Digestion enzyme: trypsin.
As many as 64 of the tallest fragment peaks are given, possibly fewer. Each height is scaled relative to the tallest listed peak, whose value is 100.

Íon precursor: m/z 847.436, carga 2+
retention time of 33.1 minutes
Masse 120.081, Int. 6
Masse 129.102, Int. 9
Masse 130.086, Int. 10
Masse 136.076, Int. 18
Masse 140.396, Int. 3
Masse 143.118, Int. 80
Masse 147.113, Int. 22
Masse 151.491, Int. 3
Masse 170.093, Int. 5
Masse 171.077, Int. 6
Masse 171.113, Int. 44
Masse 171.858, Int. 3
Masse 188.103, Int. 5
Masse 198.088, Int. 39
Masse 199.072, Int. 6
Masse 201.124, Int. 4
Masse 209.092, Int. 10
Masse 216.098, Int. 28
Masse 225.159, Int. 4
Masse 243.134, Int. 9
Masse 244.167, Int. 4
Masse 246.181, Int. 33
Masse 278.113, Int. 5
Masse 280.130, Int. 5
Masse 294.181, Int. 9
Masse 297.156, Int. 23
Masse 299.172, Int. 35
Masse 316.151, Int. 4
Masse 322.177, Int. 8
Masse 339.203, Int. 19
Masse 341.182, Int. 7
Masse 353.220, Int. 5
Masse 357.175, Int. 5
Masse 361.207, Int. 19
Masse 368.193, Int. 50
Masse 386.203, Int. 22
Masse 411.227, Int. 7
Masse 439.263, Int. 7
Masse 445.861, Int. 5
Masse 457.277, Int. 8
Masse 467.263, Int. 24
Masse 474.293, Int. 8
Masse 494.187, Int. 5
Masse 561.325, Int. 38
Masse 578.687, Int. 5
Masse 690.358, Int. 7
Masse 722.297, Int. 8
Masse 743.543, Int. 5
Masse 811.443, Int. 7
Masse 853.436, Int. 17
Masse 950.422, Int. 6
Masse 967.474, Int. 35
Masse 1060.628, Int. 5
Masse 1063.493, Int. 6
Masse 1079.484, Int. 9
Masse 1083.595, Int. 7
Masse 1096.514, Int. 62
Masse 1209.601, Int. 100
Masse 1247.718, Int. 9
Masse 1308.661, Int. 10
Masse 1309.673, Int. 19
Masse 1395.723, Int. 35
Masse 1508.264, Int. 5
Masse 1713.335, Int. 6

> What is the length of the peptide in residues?
Peptide length = 15 residues.

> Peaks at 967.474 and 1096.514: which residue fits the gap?
Delta = 129.040; match: glutamate (E) (residue mass 129.043).

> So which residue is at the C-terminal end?
Lysine (K).

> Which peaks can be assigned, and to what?
ion	m/z
y1 +K	147.11
y2 +V	246.18
y3 +D	361.21
y4 +L	474.29
y5 +S	561.33
y6 +E	690.36
y7 +Y	853.44
y8 +N	967.47
y9 +E	1096.51
y10 +L	1209.60
y11 +V	1308.66
b2 +GI	171.11
b3 +Q	299.17
b4 +S	386.20
y1-H2O	129.10
y1-NH3	130.09
y9-NH3	1079.48
b4-H2O	368.19
b5-H2O	467.26
a2	143.12
int QS-CO	188.10
int QS-H2O	198.09
int SL	201.12
int QS	216.10
int LE	243.13
int NY	278.11
int SLD	316.15
int LEN	357.18
int NYES	494.19
immonium Y	136.08

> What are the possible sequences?
GIQSVLENYESLDVK
ID confidence: firm
Other candidates: none